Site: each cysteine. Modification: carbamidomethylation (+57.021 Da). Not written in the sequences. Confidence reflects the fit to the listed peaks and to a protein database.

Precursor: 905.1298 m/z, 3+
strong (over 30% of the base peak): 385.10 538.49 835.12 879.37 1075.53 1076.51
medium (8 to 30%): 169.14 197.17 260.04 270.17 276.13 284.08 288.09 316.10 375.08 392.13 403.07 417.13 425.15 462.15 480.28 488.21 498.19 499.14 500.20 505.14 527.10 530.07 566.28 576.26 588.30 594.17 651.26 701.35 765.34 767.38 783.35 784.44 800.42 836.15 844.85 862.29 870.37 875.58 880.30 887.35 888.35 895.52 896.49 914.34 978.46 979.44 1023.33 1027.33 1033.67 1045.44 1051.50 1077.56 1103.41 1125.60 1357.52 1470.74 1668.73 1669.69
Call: DSVTITWEIPTID[Dehydrated]GGAPVNNYIVEK 0.65; or DSVTITWEIPT[Dehydrated]IDGGAPVNNYIVEK 0.05; or DSVTIT[Dehydrated]WEIPTIDGGAPVNNYIVEK 0.05; or anything else 0.25
Precursor neutral mass: 2712.368 Da
Matched peaks for the first candidate: 538.49 (y9++); 1075.53 (y9); 835.12 (y16++); 1076.51 (y9 M+1); 879.37 (y7); 385.10 (b4-H2O); 498.19 (b5-H2O); 375.08 (y3 or a4); 914.34 (b8-H2O); 284.08 (b3-H2O); 488.21 (y4); 1668.73 (y16); 880.30 (y7 M+1); 1669.69 (y16 M+1); 978.46 (y8); 1357.52 (y13); 403.07 (b4); 765.34 (y6); 276.13 (y2); 1027.33 (b9-H2O); 651.26 (y5); 1045.44 (b9); 1470.74 (y14); 979.44 (y8 M+1); 499.14 (b5-H2O M+1)

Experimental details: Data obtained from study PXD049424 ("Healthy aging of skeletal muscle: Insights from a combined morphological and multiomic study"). Origin (species): Homo sapiens. Label-free proteomic profiling of healthy human skeletal muscle biopsies from two groups, to describe molecular differences in muscle under physiological conditions. The proteomes of the two groups were compared as part of a combined morphological, transcriptomic and proteomic study. Conditions of this sample: material: skeletal muscle biopsy; clinical group: healthy (no neuromuscular disorder); extract: whole tissue protein lysate, tryptic digest. Proteolysis: trypsin. The fragmentation method was HCD, and the measurements were made on Orbitrap Fusion Lumos. Expect fragment mass errors of up to 0.5 m/z.